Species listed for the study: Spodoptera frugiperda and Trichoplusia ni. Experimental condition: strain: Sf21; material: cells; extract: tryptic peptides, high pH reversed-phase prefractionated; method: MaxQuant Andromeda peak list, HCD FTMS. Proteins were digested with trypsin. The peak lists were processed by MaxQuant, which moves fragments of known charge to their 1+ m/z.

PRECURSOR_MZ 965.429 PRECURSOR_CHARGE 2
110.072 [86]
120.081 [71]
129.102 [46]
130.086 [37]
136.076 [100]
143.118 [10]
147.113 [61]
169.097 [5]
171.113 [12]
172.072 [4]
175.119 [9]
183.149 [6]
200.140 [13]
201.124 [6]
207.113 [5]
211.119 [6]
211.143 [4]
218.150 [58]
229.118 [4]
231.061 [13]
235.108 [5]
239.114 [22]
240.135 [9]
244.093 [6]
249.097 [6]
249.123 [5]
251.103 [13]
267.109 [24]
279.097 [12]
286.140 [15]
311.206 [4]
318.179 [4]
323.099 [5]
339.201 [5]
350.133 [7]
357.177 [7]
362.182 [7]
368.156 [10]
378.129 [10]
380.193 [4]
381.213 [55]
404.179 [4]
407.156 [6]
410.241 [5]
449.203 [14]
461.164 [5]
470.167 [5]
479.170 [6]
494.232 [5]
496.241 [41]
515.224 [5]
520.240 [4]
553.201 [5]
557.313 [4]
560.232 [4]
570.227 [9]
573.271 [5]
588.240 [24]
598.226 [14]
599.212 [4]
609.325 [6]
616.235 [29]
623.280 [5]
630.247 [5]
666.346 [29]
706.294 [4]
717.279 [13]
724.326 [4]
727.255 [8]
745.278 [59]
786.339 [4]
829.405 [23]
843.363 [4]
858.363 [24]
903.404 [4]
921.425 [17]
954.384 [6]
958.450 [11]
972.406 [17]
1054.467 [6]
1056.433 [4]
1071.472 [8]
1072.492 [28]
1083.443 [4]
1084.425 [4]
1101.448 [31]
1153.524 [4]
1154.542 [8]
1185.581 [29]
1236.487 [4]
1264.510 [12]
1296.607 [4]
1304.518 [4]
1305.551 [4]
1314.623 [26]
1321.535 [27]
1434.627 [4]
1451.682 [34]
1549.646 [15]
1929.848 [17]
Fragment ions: 110.072 = H immonium, 120.081 = F immonium, 129.102 = y1-H2O, 130.086 = y1-NH3, 136.076 = Y immonium, 143.118 = GI-CO internal, 147.113 = y1, 171.113 = GI internal, 200.140 = y2-H2O, 201.124 = y2-NH3, 207.113 = YA-CO internal, 211.119 = TH-CO internal, 218.150 = y2, 229.118 = ID internal, 231.061 = b2, 235.108 = YA internal, 239.114 = TH internal, 244.093 = NE internal, 249.097 = HE-H2O internal, 249.123 = FT internal, 251.103 = DY-CO internal, 267.109 = HE internal, 279.097 = DY internal, 286.140 = GID internal, 350.133 = a3, 357.177 = ELN internal, 362.182 = HEL-H2O internal, 368.156 = THE internal, 378.129 = b3, 380.193 = HEL internal, 381.213 = y3, 407.156 = NEY internal, 449.203 = YGID internal, 461.164 = b4-H2O, 496.241 = y4, 515.224 = FTHE internal, 520.240 = LNEY internal, 588.240 = a5, 598.226 = b5-H2O, 609.325 = y5, 616.235 = b5, 666.346 = y6, 717.279 = a6, 745.278 = b6, 829.405 = y7, 858.363 = b7, 958.450 = y8, 972.406 = b8, 1072.492 = y9, 1083.443 = b9-H2O, 1084.425 = b9-NH3, 1101.448 = b9, 1185.581 = y10, 1264.510 = b10, 1296.607 = y11-H2O, 1304.518 = b11-NH3, 1314.623 = y11, 1321.535 = b11, 1434.627 = b12, 1451.682 = y12, 1549.646 = b13, 1929.848 = precursor
Likeliest peptide: DDFTHELNEYGIDYAK
Assignment confidence: almost certain, 99%
PTMs: none; Molecular formula: C86H120N20O31; Monoisotopic mass: 1928.8428 Da; Order not fixed by the main ion series: none